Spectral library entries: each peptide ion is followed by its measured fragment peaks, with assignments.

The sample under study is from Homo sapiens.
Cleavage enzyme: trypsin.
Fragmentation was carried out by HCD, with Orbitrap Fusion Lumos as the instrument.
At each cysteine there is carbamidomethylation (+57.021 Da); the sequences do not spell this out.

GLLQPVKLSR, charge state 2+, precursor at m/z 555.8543
• 110.07 ... 12
• 120.08 ... 24
• 129.10 ... 30
• 131.12 ... 14
• 136.08 ... 10
• 143.12 ... 34 = a(2)
• 157.13 ... 29
• 169.13 ... 8
• 171.11 ... 29 = b(2)
• 175.12 ... 26 = y(1)
• 185.13 ... 21
• 187.14 ... 97
• 197.13 ... 11
• 201.09 ... 10
• 210.03 ... 16
• 215.14 ... 19
• 239.18 ... 7
• 242.15 ... 27
• 243.13 ... 8
• 244.17 ... 23
• 284.20 ... 23 = b(3)
• 301.22 ... 7
• 314.17 ... 14
• 343.16 ... 7
• 350.23 ... 9 = y(6) 2+
• 405.25 ... 9 = y(7)-H2O 2+
• 405.75 ... 8 = y(7)-NH3 2+
• 413.74 ... 8
• 414.20 ... 10
• 503.33 ... 8 = y(4)
• 517.35 ... 7
• 564.27 ... 11
• 620.81 ... 7
• 633.31 ... 18
• 699.45 ... 100 = y(6)
• 729.42 ... 7
• 770.37 ... 21
• 826.48 ... 40
• 827.50 ... 19
• 898.43 ... 10
Estimated confidence: 99%